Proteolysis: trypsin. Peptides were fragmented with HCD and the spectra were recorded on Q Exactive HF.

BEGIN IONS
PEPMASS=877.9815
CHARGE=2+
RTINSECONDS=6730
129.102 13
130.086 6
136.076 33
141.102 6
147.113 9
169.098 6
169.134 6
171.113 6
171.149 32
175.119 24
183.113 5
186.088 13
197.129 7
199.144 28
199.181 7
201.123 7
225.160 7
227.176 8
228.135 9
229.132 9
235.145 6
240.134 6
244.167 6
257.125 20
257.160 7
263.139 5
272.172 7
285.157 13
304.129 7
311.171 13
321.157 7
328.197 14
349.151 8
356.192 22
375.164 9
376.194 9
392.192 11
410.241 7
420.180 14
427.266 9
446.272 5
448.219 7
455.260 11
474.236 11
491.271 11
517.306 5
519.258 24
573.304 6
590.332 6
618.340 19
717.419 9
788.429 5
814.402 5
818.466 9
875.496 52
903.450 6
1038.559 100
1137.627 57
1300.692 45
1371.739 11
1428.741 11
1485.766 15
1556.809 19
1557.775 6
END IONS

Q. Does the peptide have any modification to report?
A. The answer is no.

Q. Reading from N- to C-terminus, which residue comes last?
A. Arginine (R).

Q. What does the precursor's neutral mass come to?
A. The m/z less the proton mass (1.00728), all multiplied by 2, is 1753.948 Da.

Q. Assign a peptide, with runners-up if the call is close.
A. VVAGGAYVYGTVTAATVR - 99%

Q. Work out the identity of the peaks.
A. {"imm Y": 136.076, "internal-VA": 171.113, "a2": 171.149, "y1": 175.119, "internal-TV-H2O": 183.113, "internal-AGG": 186.088, "b2": 199.144, "internal-TV": 201.123, "internal-VAG": 228.135, "internal-YV-CO": 235.145, "internal-AGGA": 257.125, "y2-NH3": 257.160, "internal-YV": 263.139, "internal-VAGG": 285.157, "internal-GGAY": 349.151, "a6": 427.266, "y4": 446.272, "b6": 455.260, "y5": 517.306, "y7": 717.419, "y8": 818.466, "y9": 875.496, "y10": 1038.559, "y11": 1137.627, "y12": 1300.692, "y13": 1371.739, "y14": 1428.741, "y15": 1485.766, "y16": 1556.809}